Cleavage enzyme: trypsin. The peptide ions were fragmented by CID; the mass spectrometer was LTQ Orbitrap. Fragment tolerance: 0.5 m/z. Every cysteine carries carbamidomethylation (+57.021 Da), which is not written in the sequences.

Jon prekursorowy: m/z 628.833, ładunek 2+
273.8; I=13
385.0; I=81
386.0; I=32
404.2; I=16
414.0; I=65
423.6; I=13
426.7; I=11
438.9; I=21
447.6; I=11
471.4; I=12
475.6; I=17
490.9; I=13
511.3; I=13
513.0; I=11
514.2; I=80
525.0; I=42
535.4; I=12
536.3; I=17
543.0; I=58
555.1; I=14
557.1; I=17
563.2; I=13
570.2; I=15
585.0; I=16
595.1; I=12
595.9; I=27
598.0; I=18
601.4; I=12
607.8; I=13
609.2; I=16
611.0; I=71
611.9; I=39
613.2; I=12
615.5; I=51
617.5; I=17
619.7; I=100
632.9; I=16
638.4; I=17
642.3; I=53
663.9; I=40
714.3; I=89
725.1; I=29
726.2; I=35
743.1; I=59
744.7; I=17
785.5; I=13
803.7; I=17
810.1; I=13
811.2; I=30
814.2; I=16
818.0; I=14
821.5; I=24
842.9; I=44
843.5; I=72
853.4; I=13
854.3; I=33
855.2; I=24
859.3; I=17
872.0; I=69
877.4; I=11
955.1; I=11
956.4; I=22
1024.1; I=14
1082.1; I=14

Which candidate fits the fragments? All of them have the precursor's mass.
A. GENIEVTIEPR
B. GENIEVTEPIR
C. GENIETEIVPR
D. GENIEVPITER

It is B, GENIEVTEPIR. The b and y ion matches total 11 for A, 13 for B, 8 for C and 9 for D.

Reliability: 99%
What each peak is:
m/z 385.0: y3
m/z 414.0: b4
m/z 514.2: y4
m/z 525.0: b5-H2O
m/z 543.0: b5
m/z 615.5: y5
m/z 619.7: p-H2O++
m/z 642.3: b6
m/z 714.3: y6
m/z 743.1: b7
m/z 843.5: y7
m/z 854.3: b8-H2O
m/z 956.4: y8